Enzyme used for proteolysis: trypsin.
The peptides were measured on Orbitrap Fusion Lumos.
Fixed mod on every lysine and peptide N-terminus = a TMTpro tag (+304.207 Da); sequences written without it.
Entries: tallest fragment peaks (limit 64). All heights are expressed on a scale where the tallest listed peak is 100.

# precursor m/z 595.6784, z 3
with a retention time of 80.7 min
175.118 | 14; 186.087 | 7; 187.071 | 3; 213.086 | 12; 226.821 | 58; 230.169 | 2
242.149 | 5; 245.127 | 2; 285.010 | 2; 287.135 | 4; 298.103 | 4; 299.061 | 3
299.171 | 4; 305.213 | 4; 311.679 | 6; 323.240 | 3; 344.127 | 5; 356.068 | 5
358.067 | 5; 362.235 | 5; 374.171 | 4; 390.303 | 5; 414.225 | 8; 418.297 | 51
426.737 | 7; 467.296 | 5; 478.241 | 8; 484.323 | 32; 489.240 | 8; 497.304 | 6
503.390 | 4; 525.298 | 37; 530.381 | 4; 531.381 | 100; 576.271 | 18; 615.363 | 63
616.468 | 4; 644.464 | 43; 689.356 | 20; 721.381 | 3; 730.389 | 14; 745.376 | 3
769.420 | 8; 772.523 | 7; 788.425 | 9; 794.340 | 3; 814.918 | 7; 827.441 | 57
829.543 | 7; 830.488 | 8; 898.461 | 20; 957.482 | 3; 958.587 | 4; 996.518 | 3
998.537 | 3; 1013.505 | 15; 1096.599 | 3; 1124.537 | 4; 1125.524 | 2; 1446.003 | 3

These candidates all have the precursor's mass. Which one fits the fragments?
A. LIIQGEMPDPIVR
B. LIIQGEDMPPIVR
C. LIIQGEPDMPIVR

Answer: C

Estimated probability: 99%
Identified fragments: [(175.12, "y1"), (186.09, "int. QG"), (187.07, "int. GE"), (213.09, "int. PD"), (242.15, "int. IQ"), (299.17, "int. IQG"), (305.21, "whole tag"), (344.13, "int. PDM"), (390.30, "a1"), (414.23, "y7++"), (418.30, "b1"), (467.30, "y4-NH3"), (484.32, "y4"), (503.39, "a2"), (531.38, "b2"), (615.36, "y5"), (616.47, "a3"), (644.46, "b3"), (730.39, "y6"), (772.52, "b4"), (827.44, "y7"), (829.54, "b5"), (958.59, "b6"), (1013.51, "y9"), (1124.54, "y10-NH3")]